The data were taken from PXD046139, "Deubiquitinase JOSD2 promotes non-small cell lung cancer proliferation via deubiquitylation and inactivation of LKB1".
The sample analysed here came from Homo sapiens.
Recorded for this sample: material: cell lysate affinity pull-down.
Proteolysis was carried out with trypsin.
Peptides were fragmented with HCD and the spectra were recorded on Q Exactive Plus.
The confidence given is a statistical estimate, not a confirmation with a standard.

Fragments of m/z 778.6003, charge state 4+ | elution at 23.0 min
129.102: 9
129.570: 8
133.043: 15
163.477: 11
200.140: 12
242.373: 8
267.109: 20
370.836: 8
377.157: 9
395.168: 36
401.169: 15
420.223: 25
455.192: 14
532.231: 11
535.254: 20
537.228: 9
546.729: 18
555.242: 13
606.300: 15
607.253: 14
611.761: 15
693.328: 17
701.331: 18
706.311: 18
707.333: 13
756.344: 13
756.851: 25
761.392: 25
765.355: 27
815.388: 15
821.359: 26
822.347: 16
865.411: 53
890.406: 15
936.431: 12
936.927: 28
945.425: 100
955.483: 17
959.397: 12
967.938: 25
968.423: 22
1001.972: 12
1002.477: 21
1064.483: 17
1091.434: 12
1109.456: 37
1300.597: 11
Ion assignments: 420.223 = y3, 535.254 = y4, 606.300 = y5, 693.328 = y6, 1064.483 = y9, 1300.597 = y11, 701.331 = y12^2, 765.355 = y13^2, 865.411 = y15^2, 945.425 = y16^2, 1001.972 = y17^2, 267.109 = b2, 395.168 = b3, 607.253 = b5, 706.311 = b6, 1109.456 = b10, 611.761 = b11^2, 129.102 = y1-H2O, 756.344 = y13-H2O^2, 756.851 = y13-NH3^2, 936.431 = y16-H2O^2, 936.927 = y16-NH3^2, 377.157 = b3-H2O, 1091.434 = b10-H2O, 133.043 = imm C(cam), 1002.477 = y17^2 M+1
Peptide call: EHQPDVDSSNIC[Carbamidomethyl]TVQTHVENQSAN[Deamidated]C[Carbamidomethyl]LK, 98%
Monoisotopic mass: 3110.3669 Da
Intensity explained: 66%
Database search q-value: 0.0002
From protein: Protein SCAF11 (SCAF11, Q99590)
Position in protein: 422-448
Protein's organism: Homo sapiens
Observed mass: 3110.372 Da
Residues the ladder does not order: E1-H2, P4-D5, D7-N10, T13-V14, H17-V18, E19-Q21, C25-K27